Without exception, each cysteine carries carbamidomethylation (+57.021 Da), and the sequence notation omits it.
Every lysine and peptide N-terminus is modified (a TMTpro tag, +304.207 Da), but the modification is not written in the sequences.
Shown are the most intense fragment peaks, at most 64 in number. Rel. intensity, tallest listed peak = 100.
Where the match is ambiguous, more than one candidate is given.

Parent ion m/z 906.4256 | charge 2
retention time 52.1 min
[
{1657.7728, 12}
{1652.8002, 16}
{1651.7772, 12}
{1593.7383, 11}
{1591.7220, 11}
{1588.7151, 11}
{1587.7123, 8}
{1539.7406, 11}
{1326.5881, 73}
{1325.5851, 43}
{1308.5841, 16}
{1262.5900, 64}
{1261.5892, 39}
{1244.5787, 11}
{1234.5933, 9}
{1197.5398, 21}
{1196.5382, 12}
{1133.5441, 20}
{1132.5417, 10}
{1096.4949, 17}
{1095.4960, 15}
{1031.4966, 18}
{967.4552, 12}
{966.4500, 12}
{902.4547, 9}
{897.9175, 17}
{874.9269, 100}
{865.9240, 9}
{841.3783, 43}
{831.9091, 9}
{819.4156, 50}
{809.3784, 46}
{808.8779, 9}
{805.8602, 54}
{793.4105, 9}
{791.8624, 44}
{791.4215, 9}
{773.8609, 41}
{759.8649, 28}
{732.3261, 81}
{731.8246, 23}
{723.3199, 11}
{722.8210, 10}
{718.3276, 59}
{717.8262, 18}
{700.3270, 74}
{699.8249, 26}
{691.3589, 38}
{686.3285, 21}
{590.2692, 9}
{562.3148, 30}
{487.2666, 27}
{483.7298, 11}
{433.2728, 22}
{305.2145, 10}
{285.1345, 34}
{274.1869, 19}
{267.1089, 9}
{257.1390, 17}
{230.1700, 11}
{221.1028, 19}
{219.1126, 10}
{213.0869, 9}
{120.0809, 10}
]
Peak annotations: 487.27 [y4] | 433.27 [b1 +Q] | 562.31 [b2 +E] | 691.36 [b3 +E] | 819.42 [b4 +Q] | 966.45 [b5 +M(ox)] | 1095.50 [b6 +E] | 1196.54 [b7 +T] | 1325.59 [b8 +E] | 731.82 [b9 2+ +H] | 902.45 [b5-CH4SO] | 1031.50 [b6-CH4SO] | 1132.54 [b7-CH4SO] | 1261.59 [b8-CH4SO] | 722.82 [b9-H2O 2+] | 791.42 [a4] | 897.92 [precursor-NH3 2+] | 120.08 [F immonium] | 305.21 [tag ion] | 723.32 [b9-H2O 2+ 13C] | 967.46 [b5 13C] | 1096.49 [b6 13C]
Likeliest peptide: QEEQM(ox)ETEHFAL
Match probability: 0.99
PTMs: oxidation on M5
Error: -0.1 ppm
Intensity explained: 28%
Source protein: PC4 and SFRS1-interacting protein (Psip1, A2BI12)
Position in protein: 316-327
Organism: Mus musculus
Precursor neutral mass: 1810.837 Da

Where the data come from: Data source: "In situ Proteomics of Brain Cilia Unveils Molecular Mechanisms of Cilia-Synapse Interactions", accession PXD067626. The specimen is from Mus musculus. Recorded for this sample: extract: streptavidin-enriched biotinylated proteins; fraction: fraction 1. Digestion protease: trypsin. Which fragmentation method? HCD.